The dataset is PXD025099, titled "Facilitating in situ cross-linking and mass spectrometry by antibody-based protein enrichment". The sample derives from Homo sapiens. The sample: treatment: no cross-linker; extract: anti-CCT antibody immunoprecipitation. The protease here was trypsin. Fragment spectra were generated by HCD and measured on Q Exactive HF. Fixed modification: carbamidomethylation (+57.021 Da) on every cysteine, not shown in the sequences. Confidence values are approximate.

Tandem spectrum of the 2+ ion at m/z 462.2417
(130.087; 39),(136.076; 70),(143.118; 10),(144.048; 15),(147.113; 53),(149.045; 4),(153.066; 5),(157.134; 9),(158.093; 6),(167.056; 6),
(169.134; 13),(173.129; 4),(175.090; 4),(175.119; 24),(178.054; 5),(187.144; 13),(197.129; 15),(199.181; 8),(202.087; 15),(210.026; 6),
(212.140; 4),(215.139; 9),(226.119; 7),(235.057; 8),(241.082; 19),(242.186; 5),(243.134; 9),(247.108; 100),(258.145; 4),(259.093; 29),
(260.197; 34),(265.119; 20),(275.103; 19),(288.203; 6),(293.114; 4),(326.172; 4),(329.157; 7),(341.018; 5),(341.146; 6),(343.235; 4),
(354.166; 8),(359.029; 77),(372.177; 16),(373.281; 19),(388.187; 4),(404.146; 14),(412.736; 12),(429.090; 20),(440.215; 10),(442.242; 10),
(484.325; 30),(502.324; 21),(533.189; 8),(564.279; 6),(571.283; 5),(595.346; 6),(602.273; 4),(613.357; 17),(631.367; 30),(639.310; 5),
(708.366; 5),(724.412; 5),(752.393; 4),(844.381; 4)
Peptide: EYEELIK
How sure: very strong, 99%
Close rivals: none
Mods: none
Precursor mass error: +4.4 ppm
Backbone bonds with an ion: 5 of 6
Source protein: Nexilin (NEXN, Q0ZGT2)
Position in protein: 430-436
Measured neutral mass: 922.469 Da
Fragment annotation:
130.087	y1-NH3
136.076	imm(Y)
147.113	y1
242.186	y2-H2O
260.197	y2
265.119	a2
275.103	b2-H2O
293.114	b2
354.166	int(EEL-H2O)
372.177	int(EEL)
373.281	y3
404.146	b3-H2O
502.324	y4
533.189	b4-H2O
613.357	y5-H2O
631.367	y5